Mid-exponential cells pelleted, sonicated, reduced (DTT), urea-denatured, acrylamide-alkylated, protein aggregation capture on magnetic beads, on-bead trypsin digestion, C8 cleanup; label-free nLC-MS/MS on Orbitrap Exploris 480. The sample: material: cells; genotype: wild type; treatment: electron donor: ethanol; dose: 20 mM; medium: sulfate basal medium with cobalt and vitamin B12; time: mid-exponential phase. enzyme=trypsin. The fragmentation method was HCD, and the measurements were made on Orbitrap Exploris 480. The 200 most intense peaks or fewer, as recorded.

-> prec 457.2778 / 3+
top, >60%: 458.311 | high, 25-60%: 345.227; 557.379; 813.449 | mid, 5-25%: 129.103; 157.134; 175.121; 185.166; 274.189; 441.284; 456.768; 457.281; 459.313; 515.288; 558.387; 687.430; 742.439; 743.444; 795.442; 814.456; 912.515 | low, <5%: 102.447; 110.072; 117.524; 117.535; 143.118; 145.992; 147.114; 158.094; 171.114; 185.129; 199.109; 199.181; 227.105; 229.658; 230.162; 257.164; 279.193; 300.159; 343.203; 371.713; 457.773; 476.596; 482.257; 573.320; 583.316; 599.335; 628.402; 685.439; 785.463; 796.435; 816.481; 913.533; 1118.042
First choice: SKVEALGGAVIAVR (prob. 95%)
Modifications: none
Formula: C60H108N18O18
Mass error: +1.9 ppm
Explained intensity: 50%
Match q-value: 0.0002
Explained peaks:
ion	m/z
y1	175.121
y2	274.189
y3	345.227
y4++	229.658
y5	557.379
y5++	279.193
y6	628.402
y7	685.439
b5	515.288
b7++	343.203
b8++	371.713
b9	813.449
b10	912.515
y1-NH3	158.094
y2-NH3	257.164
y4-NH3	441.284
b2-NH3	199.109
b9-H2O	795.442
b9-NH3	796.435
precursor+++	457.281
int LG-CO	143.118
int AL-CO	157.134
int LG	171.114
int AL	185.129
int VEA	300.159
y5 13C	558.387
b9 13C	814.456